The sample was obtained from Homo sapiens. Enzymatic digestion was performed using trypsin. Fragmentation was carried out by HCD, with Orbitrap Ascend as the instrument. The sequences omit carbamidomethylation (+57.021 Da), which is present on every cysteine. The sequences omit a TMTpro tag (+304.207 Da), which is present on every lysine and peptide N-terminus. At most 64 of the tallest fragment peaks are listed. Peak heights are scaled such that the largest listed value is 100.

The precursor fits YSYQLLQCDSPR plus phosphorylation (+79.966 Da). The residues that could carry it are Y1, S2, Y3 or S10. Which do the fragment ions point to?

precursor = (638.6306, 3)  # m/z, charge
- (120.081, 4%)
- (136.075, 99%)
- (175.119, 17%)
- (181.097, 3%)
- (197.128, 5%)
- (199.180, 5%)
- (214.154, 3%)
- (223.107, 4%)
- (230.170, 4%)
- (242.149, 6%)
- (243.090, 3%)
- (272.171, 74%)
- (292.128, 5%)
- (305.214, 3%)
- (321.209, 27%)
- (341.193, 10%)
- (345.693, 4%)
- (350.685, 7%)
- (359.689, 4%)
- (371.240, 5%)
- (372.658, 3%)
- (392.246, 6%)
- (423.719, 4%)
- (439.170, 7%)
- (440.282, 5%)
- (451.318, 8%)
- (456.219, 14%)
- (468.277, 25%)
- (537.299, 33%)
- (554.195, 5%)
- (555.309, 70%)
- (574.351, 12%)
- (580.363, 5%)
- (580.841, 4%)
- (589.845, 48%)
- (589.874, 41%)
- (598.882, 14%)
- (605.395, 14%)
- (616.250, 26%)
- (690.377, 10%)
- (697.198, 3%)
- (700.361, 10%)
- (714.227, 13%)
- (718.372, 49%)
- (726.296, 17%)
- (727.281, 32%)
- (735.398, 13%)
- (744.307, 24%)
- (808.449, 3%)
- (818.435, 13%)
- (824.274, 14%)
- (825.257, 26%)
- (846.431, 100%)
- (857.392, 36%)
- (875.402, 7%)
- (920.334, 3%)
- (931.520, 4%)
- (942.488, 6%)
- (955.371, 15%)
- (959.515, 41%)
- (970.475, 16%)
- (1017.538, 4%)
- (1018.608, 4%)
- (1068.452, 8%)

Assigned site S10: YSYQLLQCDS(+79.97)PR. S10 fits b3 at 718.372, b4 at 846.431 and b5 at 959.515; the alternative, Y3, fails to. Ion(s) b2 at 555.309, b3 at 718.372 and b4 at 846.431: match for S10, no match for S2. The signal assigned to b2 at 555.309, b3 at 718.372 and b4 at 846.431 is compatible with S10 and not with Y1.

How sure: 0.99
Ions assigned: 175.12: y1 +R | 272.17: y2 +P | 439.17: y3 +S(+79.97) | 554.20: y4 +D | 714.23: y5 +C | 955.37: y7 +LQ | 1068.45: y8 +L | 468.28: b1 +Y | 555.31: b2 +S | 718.37: b3 +Y | 846.43: b4 +Q | 959.52: b5 +L | 341.19: y3-H3PO4 | 456.22: y4-H3PO4 | 616.25: y5-H3PO4 | 697.20: y5-NH3 | 744.31: y6-H3PO4 | 824.27: y6-H2O | 825.26: y6-NH3 | 372.66: y6-H3PO4++ | 857.39: y7-H3PO4 | 970.48: y8-H3PO4 | 537.30: b2-H2O | 700.36: b3-H2O | 942.49: b5-NH3 | 440.28: a1 | 690.38: a3 | 818.44: a4 | 931.52: a5 | 214.15: int(QL-CO) | 242.15: int(QL) | 292.13: int(YQ) | 136.08: immonium Y | 305.21: whole tag